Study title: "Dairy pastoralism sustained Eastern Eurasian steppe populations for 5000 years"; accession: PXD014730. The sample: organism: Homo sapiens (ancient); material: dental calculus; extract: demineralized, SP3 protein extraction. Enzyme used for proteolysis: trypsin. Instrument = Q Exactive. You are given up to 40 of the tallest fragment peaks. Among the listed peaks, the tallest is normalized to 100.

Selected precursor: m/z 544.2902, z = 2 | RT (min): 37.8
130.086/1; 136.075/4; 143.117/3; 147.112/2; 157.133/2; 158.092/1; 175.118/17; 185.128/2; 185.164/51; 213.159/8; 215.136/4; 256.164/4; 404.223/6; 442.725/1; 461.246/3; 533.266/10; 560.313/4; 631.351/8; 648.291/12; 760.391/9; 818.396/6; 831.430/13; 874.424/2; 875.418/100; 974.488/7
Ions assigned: 175.118 y1 +R, 404.223 y4 +AGT, 533.266 y5 +E, 648.291 y6 +D, 818.396 y8 +GL, 875.418 y9 +G, 974.488 y10 +V, 213.159 b2 +LV, 158.092 y1-NH3, 185.164 a2
Proposed peptide: LVGGLDEAGTR, 99%
Mods: none; Precursor mass error: -1.0 ppm; Matched intensity: 77%; Stretches of unproven order: G4-L5, A8-T10